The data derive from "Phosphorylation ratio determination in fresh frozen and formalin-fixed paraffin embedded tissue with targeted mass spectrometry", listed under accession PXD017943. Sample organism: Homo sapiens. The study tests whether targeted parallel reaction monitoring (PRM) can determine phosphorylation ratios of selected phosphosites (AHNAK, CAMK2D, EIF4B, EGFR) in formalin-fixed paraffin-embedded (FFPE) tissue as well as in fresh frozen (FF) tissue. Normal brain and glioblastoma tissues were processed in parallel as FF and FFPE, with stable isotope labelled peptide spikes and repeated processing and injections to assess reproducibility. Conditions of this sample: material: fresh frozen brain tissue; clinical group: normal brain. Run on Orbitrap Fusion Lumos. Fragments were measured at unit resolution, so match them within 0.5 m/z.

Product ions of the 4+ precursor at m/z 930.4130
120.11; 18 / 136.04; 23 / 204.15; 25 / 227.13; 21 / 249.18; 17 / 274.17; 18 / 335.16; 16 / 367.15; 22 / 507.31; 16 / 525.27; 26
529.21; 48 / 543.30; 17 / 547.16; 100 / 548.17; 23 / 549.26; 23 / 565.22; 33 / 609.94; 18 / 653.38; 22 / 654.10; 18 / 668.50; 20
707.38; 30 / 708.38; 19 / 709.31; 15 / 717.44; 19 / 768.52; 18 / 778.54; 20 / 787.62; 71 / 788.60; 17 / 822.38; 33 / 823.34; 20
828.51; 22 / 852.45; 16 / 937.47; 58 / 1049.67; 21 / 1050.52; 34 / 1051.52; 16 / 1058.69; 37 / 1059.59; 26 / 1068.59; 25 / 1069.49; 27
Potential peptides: no confident match
Observed mass: 3717.623 Da